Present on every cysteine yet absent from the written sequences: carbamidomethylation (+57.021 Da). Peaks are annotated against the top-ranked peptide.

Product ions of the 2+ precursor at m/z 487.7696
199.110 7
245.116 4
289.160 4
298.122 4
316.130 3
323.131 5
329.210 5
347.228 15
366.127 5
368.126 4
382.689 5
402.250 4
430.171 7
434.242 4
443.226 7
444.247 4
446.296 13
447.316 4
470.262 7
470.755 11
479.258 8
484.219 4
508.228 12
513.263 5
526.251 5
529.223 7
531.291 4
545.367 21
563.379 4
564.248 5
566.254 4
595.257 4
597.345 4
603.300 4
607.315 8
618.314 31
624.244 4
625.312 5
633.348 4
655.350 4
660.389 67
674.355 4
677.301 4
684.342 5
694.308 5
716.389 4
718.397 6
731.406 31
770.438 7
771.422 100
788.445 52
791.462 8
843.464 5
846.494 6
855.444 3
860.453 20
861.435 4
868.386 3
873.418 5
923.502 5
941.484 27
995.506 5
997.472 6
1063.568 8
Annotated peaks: 347.228 y3+; 446.296 y4+; 545.367 y5+; 660.389 y6+; 788.445 y7+; 430.171 b3+; 770.438 y7-H2O+; 771.422 y7-NH3+; 479.258 precursor-NH3++
Peptide candidates:
- WQDVVTVK - 0.99
Monoisotopic mass: 973.5233 Da; Precursor error: +1.4 ppm; Source protein: Acyl-ACP thioesterase (SAMN05444388_104123, A0A1M5MDW6); Organism: Flavobacterium johnsoniae; Observed mass: 973.525 Da

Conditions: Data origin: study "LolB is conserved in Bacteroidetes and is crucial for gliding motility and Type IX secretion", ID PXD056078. Taxon: Flavobacterium johnsoniae. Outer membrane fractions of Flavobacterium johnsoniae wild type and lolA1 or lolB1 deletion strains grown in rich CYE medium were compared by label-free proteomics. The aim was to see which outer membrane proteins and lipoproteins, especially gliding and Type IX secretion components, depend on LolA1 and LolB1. Protein cleavage by trypsin. The experiment used timsTOF Pro as its mass spectrometer.